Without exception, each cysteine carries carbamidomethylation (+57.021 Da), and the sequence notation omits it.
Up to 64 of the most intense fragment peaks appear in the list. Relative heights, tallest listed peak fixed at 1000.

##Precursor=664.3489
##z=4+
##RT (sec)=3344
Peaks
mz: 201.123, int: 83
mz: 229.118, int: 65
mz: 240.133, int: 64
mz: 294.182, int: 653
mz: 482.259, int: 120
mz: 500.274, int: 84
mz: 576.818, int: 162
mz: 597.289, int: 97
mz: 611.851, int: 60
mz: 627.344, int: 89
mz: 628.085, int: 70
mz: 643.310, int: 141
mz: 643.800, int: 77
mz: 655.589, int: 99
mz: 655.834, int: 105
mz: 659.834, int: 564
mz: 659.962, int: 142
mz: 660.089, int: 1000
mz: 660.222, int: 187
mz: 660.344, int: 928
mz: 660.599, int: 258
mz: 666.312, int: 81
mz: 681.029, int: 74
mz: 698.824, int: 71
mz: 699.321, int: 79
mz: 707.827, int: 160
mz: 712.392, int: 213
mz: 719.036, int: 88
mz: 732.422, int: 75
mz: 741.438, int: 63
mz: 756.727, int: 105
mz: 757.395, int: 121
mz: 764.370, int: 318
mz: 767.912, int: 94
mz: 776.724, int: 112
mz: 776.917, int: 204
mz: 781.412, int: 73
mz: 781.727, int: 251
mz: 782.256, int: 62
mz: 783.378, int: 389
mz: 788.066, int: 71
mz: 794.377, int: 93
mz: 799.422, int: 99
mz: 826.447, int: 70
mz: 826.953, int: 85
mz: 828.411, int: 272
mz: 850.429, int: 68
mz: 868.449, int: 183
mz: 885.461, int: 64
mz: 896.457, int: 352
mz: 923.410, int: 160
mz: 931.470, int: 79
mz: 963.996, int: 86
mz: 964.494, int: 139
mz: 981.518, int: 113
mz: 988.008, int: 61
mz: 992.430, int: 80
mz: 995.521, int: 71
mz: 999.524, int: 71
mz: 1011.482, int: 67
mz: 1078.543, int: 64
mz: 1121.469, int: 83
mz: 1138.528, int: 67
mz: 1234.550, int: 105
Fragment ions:
ion	m/z
internal LS	201.123
internal ID	229.118
y2	294.182
b4-H2O	482.259
b4	500.274
b5-H2O	597.289
b11-H2O++	611.851
y10++	643.310
precursor-H2O++++	659.834
precursor-NH3++++	660.089
precursor-NH3++++ 13C	660.344
precursor-NH3++++ 13C2	660.599
y5	666.312
y11-H2O++	698.824
y11-NH3++	699.321
y11++	707.827
y18+++	719.036
y19+++	756.727
y12++	764.370
y6	794.377
y20+++	799.422
y13++	828.411
b8-H2O	868.449
precursor+++	885.461
y7	923.410
y16++	963.996
y16++ 13C	964.494
b9-H2O	981.518
b9	999.524
y9	1138.528
Hits: {"EEKIDLSAIKIEFSKEQQEDFK": 0.90}
Modified residues: none | Backbone bonds with an ion: 13 of 21 | Protein match: Myosin light chain 1/3, skeletal muscle isoform (Myl1, P05977) | Taxon: Mus musculus

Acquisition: Material from Mus musculus was analysed. Conditions of this sample: material: tibialis anterior muscle (pooled); extract: diGly (K-ε-GG) ubiquitin remnant peptide enrichment. Peptides were produced with trypsin as the protease. Instrument = Orbitrap Fusion Lumos; fragmentation = HCD.